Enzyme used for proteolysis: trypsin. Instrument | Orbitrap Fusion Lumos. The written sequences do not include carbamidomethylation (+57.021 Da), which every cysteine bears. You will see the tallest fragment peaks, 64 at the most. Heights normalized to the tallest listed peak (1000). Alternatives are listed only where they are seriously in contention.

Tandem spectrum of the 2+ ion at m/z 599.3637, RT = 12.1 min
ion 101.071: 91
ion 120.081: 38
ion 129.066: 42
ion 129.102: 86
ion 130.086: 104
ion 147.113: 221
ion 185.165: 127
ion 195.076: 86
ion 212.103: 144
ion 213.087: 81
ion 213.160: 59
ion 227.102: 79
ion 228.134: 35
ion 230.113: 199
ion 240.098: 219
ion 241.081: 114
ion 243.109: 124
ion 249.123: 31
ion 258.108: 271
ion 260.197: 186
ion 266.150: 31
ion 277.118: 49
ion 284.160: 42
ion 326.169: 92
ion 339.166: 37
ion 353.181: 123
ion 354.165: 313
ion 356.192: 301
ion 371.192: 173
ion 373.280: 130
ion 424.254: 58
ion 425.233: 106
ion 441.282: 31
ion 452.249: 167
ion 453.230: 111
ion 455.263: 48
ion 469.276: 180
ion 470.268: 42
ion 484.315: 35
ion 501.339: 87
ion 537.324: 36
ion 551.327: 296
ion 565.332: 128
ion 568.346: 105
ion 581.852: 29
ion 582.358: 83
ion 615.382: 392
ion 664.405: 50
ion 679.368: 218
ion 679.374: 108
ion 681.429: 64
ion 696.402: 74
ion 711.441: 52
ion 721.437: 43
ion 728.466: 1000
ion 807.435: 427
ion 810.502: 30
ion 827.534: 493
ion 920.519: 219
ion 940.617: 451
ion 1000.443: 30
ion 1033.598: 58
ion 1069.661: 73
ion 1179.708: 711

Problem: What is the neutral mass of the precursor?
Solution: In daltons, 1196.713, from (m/z − 1.00728) × 2.

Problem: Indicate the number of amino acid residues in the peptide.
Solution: It contains 10 residues.

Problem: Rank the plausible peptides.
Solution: QELVLNQLIK, 0.99

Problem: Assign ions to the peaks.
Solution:
- 101.071: a1
- 129.102: y1-18
- 130.086: y1-17
- 147.113: y1
- 185.165: int(LV-28)
- 213.160: int(LV)
- 228.134: int(LN)
- 230.113: a2
- 240.098: b2-18
- 241.081: b2-17
- 243.109: int(NQ)
- 258.108: b2
- 260.197: y2
- 353.181: b3-18
- 354.165: b3-17
- 356.192: int(LNQ)
- 371.192: b3
- 373.280: y3
- 452.249: b4-18
- 453.230: b4-17
- 455.263: int(VLNQ)
- 469.276: int(LNQL)
- 484.315: y4-17
- 501.339: y4
- 565.332: b5-18
- 615.382: y5
- 679.374: b6-18
- 711.441: y6-17
- 728.466: y6
- 807.435: b7-18
- 810.502: y7-17
- 827.534: y7
- 920.519: b8-18
- 940.617: y8
- 1033.598: b9-18
- 1069.661: y9

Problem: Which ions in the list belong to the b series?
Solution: b2 and b3.

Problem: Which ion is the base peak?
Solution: The m/z 728.466 peak is y6, meaning the last 6 residues (LNQLIK), charge 1+.

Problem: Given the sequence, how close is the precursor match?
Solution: The error is 0.0 ppm relative to the theoretical m/z of 599.3637.

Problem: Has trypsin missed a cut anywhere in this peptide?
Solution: The peptide contains none.